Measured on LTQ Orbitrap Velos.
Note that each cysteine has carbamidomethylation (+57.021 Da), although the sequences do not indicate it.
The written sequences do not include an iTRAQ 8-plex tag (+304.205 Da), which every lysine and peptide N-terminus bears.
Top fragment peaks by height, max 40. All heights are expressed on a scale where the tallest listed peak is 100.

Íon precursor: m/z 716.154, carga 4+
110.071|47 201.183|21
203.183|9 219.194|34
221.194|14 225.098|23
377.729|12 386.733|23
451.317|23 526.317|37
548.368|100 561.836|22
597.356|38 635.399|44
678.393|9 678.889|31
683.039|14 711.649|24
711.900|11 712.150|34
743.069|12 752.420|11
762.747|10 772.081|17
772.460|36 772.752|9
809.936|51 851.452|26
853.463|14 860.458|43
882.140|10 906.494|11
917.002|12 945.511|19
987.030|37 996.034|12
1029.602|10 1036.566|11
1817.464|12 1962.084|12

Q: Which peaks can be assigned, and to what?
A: y1 451.32, y2 548.37, y3 635.40, y4 772.46, y4++ 386.73, y7 1029.60, b4++ 526.32, b5++ 561.84, b6++ 597.36, b7++ 678.89, b8++ 752.42, b9++ 809.94, b10++ 860.46, b11++ 917.00, b12++ 945.51, b13++ 996.03, b15+++ 743.07, b16+++ 772.08, y4-H2O++ 377.73, b10-H2O++ 851.45, b13-H2O++ 987.03, b14-H2O++ 1036.57, precursor-H2O++++ 711.65, precursor-NH3++++ 711.90, int HS 225.10, imm H 110.07, precursor-NH3++++ isotope 712.15

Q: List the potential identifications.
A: KAQDAAYFDTLGTVHSPK (confidence 99%)